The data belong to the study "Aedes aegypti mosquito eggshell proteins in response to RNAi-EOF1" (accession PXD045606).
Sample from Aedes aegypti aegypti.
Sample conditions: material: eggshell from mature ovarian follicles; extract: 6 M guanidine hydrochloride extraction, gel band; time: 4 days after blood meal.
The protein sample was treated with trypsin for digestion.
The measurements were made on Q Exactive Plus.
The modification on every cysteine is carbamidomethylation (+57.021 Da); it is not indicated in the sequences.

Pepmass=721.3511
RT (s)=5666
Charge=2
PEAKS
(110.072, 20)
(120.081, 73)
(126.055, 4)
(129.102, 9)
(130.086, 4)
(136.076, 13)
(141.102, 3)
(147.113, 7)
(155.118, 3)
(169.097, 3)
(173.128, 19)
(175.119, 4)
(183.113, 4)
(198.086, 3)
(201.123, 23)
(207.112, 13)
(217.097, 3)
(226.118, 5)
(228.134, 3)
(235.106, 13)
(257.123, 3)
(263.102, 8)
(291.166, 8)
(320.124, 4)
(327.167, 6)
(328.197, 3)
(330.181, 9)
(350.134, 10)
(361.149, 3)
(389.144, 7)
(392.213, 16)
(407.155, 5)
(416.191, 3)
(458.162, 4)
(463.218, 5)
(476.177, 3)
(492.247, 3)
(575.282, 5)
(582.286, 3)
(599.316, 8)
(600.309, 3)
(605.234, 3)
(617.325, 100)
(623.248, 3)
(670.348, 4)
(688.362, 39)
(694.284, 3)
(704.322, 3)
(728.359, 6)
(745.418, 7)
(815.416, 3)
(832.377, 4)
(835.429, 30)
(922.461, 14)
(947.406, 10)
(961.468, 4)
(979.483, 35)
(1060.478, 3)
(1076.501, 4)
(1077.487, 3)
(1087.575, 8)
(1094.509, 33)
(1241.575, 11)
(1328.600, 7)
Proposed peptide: LSFDGSFAPQTGSK (0.99)
Mods: none | Calculated mass: 1440.6885 Da | Error: -0.6 ppm | Share of listed intensity explained: 79% | Backbone bonds with an ion: 11 of 13 | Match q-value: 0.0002 | Taxon: Aedes aegypti | Precursor neutral mass: 1440.688 Da | Residues whose order the peaks leave open: P9-Q10, G12-S13
Fragment assignments:
y6: 617.325
imm(F): 120.081
y7: 688.362
y10: 979.483
y11: 1094.509
y8: 835.429
b2: 201.123
a2: 173.128
y4: 392.213
y9: 922.461
internal SF: 235.106
internal SF-CO: 207.112
y12: 1241.575
internal SFD: 350.134
y1-H2O: 129.102
b3-H2O: 330.181
internal FD: 263.102
y3: 291.166
y6-H2O: 599.316
y13: 1328.600
y1: 147.113
internal PQT: 327.167
b4: 463.218
internal PQ: 226.118
internal SFDG: 407.155
internal FDG: 320.124
y11-H2O: 1076.501
b2-H2O: 183.113
y1-NH3: 130.086
y10-H2O: 961.468
y7-H2O: 670.348
y11-NH3: 1077.487
internal AP-CO: 141.102
internal SF-H2O: 217.097
internal AP: 169.097